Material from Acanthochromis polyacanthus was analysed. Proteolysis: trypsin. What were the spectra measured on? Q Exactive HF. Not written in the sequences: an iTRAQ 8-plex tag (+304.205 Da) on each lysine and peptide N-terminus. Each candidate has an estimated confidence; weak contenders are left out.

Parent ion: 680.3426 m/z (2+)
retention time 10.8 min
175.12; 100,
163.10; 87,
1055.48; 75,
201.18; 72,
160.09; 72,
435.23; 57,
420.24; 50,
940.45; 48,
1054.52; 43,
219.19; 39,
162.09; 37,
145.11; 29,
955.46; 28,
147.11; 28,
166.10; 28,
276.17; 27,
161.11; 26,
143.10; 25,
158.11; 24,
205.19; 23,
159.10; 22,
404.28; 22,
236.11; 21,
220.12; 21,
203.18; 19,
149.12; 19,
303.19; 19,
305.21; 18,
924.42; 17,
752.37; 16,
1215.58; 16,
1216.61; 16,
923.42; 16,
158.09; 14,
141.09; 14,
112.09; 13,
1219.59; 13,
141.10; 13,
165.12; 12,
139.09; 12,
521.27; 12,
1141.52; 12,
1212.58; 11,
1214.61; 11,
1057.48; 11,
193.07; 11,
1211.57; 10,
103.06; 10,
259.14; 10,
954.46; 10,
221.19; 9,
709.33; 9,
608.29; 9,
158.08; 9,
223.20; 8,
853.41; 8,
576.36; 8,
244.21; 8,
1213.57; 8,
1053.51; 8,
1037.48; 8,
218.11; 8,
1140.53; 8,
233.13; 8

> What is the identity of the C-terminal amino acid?
Arginine, i.e. R.

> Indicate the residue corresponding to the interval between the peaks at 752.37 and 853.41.
A gap of 101.04 fits threonine (T), residue mass 101.05.

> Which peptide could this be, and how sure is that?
{"DSTGNSFATR": 0.99}

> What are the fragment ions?
175.12 -> y1+ +R; 276.17 -> y2+ +T; 752.37 -> y7+; 853.41 -> y8+ +T; 940.45 -> y9+ +S; 420.24 -> b1+ +D; 158.09 -> y1-NH3+; 259.14 -> y2-NH3+; 923.42 -> y9-NH3+; 112.09 -> Imm-R-NH3; 924.42 -> y9-NH3+ iso1

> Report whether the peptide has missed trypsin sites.
None were missed.

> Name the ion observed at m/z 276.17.
m/z 276.17, ion y2+, the last 2 residues (TR), charge 1+.